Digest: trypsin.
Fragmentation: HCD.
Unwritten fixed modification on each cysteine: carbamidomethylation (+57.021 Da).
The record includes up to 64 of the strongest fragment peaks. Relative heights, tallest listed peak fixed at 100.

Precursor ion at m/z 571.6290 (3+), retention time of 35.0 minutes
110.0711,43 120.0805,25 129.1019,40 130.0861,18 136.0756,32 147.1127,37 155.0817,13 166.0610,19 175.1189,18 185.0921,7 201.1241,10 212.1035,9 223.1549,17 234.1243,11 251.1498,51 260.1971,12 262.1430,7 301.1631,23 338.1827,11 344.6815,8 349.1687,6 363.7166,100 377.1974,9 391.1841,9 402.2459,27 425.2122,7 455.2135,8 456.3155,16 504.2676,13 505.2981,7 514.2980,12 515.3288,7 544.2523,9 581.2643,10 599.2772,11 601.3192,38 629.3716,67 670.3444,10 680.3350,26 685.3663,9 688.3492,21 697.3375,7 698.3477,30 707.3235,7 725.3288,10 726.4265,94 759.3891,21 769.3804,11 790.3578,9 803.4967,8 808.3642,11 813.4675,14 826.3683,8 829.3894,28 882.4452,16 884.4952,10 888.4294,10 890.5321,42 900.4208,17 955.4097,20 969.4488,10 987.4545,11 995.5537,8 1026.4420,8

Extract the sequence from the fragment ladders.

A neutral mass of 1711.865 Da follows from the precursor at m/z 571.6290 with charge 3+.

y series, C-terminal residue first, counted from water plus a proton (19.018):
y1 175.1189: +156.1011 = R
y ion 402.2459: +227.1270 = a gap that may be A + R, or L/I + N, or Q + V (this step gives no order)
y ion 515.3288: +113.0829 = L/I
y ion 629.3716: +114.0428 = tentatively N, or G + G
y ion 726.4265: +97.0549 = P
y ion 884.4952: +158.0687 = a gap that may be A + S, or G + T (this step gives no order)
Remaining mass between the last y ion and MH+: 828.38 = residues not identified by this step

Here is the b series, read from the N-terminus and starting from a proton (1.007):
b ion 425.2122: +424.2049 = residues not identified by this step
b ion 599.2772: +174.0650 = tentatively S + S
b ion 698.3477: +99.0705 = V
b ion 829.3894: +131.0417 = M
b ion 900.4208: +71.0314 = A
b ion 987.4545: +87.0337 = S

These singly charged ions give only part of the sequence: <424.2049><174.0650>VMASP<114.0428>L<227.1270>R. Read L as L or I.

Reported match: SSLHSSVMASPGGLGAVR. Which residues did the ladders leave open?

The gap of 424.2049 is SSLH, calculated 424.207.
The gap of 174.0650 is SS, calculated 174.064.
The gap of 114.0428 is GG, calculated 114.043.
The gap of 227.1270 is GAV, calculated 227.127.
The peptide's calculated mass is 1711.868 Da.

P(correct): 0.99
Fragment ions: 110.0711 Imm-H; 155.0817 internal PG; 175.1189 y1; 185.0921 internal SP; 201.1241 internal SL; 212.1035 internal PGG; 223.1549 internal LH-CO; 251.1498 internal LH; 338.1827 internal SLH; 363.7166 y8^2+; 402.2459 y4; 425.2122 b4; 515.3288 y5; 581.2643 b6-H2O; 599.2772 b6; 601.3192 y13^2+; 629.3716 y7; 680.3350 b7-H2O; 698.3477 b7; 726.4265 y8; 829.3894 b8; 884.4952 y10; 900.4208 b9; 969.4488 b10-H2O; 987.4545 b10
Likely co-fragmented peptide: EFREYTEASPLEDK (3+, m/z 571.94): 147.1127 y1; 391.1841 y3; 504.2676 y4; 688.3492 y6; 725.3288 b5; 759.3891 y7; 826.3683 b6; 888.4294 y8; 955.4097 b7